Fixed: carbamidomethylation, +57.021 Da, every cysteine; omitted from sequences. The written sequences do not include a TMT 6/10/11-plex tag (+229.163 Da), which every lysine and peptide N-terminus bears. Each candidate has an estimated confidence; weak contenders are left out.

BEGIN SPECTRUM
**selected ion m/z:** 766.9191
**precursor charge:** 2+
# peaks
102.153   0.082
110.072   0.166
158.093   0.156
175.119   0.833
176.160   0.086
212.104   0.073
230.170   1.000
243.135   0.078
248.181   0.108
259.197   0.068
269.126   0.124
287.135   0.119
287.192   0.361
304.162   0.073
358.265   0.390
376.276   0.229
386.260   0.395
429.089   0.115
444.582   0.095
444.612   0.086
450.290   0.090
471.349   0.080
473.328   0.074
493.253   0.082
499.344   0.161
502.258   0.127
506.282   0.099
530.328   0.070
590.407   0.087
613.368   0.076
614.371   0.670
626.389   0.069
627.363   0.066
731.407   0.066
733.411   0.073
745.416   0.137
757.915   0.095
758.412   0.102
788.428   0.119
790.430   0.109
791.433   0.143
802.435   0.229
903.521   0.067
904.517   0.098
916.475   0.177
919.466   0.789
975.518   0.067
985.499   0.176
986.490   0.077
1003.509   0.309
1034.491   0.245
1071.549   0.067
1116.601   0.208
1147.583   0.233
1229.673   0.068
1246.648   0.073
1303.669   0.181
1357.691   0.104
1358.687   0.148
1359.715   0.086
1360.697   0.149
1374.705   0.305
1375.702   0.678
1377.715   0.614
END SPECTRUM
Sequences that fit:
  GVIDMGNSLIER | high, 99%
PTMs: only the fixed ones; Chemical formula: C62[13C]4H114N17[15N]O21S; Precursor error: +0.3 ppm; Matched intensity: 62%; Bonds covered: 11 of 11; Measured neutral mass: 1531.824 Da; Residues whose order the peaks leave open: none
Ions assigned:
mz,ion
175.12,y1+
304.16,y2+
530.33,y4+
731.41,y6+
788.43,y7+
919.47,y8+
1034.49,y9+
1147.58,y10+
1246.65,y11+
287.19,b1+
386.26,b2+
499.34,b3+
614.37,b4+
745.42,b5+
802.44,b6+
916.48,b7+
1003.51,b8+
1116.60,b9+
1229.67,b10+
158.09,y1-NH3+
287.14,y2-NH3+
985.50,b8-H2O+
986.49,b8-NH3+
259.20,a1+
358.27,a2+
471.35,a3+
975.52,a8+
757.92,prec-H2O++
758.41,prec-NH3++
243.14,internal-IE
230.17,cleaved tag

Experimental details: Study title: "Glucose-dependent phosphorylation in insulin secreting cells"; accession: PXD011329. The material is from Rattus norvegicus. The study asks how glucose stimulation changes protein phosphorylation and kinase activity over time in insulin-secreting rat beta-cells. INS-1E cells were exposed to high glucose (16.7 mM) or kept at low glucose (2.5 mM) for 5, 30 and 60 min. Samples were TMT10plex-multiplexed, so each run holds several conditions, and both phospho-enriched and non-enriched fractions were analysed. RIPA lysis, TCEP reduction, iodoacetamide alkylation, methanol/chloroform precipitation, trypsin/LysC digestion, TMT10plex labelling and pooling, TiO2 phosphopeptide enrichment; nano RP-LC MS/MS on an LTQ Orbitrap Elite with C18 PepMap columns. Recorded for this sample: strain: INS-1E; material: cell lysate; medium: Krebs-Ringer bicarbonate HEPES buffer; multiplexed conditions: high glucose 16.7 mM and low glucose 2.5 mM at 5, 30 and 60 min. Cleaved with trypsin. Instrument | LTQ Orbitrap Elite.